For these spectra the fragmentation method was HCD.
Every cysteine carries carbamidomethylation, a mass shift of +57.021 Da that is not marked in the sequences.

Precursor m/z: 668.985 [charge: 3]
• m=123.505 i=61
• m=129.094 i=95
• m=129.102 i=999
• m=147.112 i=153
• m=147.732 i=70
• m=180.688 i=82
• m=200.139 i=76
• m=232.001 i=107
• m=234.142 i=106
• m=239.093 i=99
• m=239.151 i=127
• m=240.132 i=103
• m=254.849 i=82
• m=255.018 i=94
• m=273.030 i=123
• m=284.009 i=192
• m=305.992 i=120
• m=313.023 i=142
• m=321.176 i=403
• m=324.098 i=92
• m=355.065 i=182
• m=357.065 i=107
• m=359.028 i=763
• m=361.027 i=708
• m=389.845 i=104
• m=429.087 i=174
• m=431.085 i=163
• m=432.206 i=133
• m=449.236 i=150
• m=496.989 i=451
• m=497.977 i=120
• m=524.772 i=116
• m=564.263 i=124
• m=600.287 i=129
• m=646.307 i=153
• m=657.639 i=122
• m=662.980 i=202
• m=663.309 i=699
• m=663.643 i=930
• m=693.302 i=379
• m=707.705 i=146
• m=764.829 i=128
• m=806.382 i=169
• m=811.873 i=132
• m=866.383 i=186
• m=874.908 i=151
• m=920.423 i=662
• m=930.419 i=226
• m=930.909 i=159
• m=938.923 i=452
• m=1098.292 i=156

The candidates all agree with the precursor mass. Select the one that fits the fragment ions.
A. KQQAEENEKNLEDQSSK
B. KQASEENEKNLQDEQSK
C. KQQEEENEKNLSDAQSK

A, which is KQQAEENEKNLEDQSSK. Matching b and y ions: 13 for A, 4 for B and 4 for C.

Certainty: 99%
What each peak is: y1-H2O at 129.102; prec-NH3^3 13C at 663.643; prec-NH3^3 at 663.309; y8 at 920.423; y16^2 at 938.923; y3 at 321.176; y6 at 693.302; y16-NH3^2 at 930.419; prec-H2O^3 at 662.980; y15-NH3^2 at 866.383; y7 at 806.382; y1 at 147.112; y11^2 at 646.307; y15^2 at 874.908; y4 at 449.236; y4-NH3 at 432.206; b10^2 at 600.287; b2-H2O at 239.151; y5 at 564.263; y9^2 at 524.772; y2 at 234.142; b2-NH3 at 240.132